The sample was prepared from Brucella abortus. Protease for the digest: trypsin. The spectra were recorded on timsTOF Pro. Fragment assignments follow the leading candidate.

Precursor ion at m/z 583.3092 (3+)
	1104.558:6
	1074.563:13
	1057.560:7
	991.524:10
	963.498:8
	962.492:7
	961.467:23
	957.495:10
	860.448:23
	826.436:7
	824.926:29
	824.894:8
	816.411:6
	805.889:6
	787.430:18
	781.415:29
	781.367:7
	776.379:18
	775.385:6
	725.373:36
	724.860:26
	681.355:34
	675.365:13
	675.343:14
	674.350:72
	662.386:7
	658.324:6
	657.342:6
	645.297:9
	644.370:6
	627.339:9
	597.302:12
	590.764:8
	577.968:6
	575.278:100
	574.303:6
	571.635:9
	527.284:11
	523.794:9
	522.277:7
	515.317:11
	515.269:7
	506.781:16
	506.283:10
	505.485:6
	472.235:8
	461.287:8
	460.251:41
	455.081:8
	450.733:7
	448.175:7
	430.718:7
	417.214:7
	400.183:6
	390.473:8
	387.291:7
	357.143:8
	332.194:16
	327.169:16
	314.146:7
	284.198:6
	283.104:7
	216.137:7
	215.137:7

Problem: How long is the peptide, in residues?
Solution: 17 residues in total.

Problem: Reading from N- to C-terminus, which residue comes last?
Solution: Lysine, i.e. K.

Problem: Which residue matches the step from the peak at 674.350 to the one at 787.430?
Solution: Peak-to-peak difference 113.080; matches leucine or isoleucine (L/I), residue mass 113.084.

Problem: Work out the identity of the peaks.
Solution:
332.194,y3 +GQK
460.251,y5 +GA
575.278,y6 +D
674.350,y7 +V
787.430,y8 +I
1104.558,y11 +N(deam)TT
681.355,y13^2 +KE
724.860,y14^2 +S
781.415,y15^2 +I
824.926,y16^2 +S
515.317,b5
644.370,b6 +E
860.448,b8 +N(deam)T
430.718,b8^2
961.467,b9 +T
1074.563,b10 +I
816.411,y16-NH3^2
627.339,b6-NH3
472.235,b9-H2O^2
1057.560,b10-NH3
215.137,TI internal
314.146,GAGQ internal

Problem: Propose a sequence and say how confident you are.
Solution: VSISKEN(deam)TTIVDGAGQK
Confidence in the match: 95%